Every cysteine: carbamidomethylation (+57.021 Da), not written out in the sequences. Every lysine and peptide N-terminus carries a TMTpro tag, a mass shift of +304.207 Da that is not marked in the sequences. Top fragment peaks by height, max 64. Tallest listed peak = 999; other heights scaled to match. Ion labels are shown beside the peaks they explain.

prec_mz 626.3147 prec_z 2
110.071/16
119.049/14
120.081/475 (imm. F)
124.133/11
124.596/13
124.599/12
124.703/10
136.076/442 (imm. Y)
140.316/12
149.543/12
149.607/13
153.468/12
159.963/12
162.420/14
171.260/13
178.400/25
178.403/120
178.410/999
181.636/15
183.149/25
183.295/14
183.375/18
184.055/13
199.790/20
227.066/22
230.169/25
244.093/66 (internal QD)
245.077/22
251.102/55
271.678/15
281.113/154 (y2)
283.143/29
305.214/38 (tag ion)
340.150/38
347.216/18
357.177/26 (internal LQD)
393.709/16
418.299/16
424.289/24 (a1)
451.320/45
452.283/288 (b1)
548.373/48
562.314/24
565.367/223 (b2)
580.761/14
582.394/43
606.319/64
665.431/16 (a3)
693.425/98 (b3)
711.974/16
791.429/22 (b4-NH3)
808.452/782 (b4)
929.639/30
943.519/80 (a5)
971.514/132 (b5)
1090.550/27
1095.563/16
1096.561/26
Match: FLQDYFD 0.90
PTMs: only the fixed ones; Chemical formula: C54[13C]7H83N9[15N]2O17; Intensity explained: 59%; Backbone bonds with an ion: 5 of 6; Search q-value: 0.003; Protein match: Protein disulfide-isomerase A3 (PDIA3, P30101); Protein's organism: Homo sapiens; Precursor neutral mass: 1250.615 Da; Cleavage: one end was not made by the enzyme

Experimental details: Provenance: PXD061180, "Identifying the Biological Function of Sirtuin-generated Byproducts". The sample is from Homo sapiens. The sample: strain: HCT116; material: cell lysate; extract: soluble fraction after 48-58 °C heat gradient; multiplexed treatments: water control, O-acetyl-ADP-ribose, ADP-ribose, nicotinamide, NAD, AMP (1 mM each). The peptides result from digestion with trypsin. Precursors were fragmented using HCD; instrument: Orbitrap Fusion Lumos.